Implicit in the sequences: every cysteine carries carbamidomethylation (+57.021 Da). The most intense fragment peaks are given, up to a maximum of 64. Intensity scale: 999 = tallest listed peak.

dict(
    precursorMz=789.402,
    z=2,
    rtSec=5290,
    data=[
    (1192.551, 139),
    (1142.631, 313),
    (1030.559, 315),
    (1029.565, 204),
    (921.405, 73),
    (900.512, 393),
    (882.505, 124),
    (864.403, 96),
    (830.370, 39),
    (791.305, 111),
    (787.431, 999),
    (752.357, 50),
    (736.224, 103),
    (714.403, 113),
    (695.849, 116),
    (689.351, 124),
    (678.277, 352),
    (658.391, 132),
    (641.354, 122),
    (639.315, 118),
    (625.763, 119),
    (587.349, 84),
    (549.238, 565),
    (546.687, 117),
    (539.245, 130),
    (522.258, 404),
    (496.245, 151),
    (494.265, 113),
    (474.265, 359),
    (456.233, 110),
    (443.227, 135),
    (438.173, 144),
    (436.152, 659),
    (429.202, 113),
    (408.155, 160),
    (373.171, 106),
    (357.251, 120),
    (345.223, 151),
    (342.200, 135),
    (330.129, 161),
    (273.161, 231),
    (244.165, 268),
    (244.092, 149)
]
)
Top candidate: (ac)-MDFLELEAIEGLR
Confidence in the match: 0.90
Modifications: acetylation on the N-terminus
Share of listed intensity explained: 53%
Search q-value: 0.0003
Stretches of unproven order: M1-F3, G11-R13
Annotation: y7 = 787.431; b3 = 436.152; b4 = 549.238; y8 = 900.512; y4 = 474.265; b5 = 678.277; y10 = 1142.631; y9 = 1029.565; a3 = 408.155; y3 = 345.223; y6 = 658.391; y8-18 = 882.505; y6-17 = 641.354; y5 = 587.349

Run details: Sample: Arabidopsis thaliana. Conditions of this sample: extract: IgG bead affinity purification, in-gel tryptic digest. Protein cleavage by trypsin. Acquisition instrument: maXis.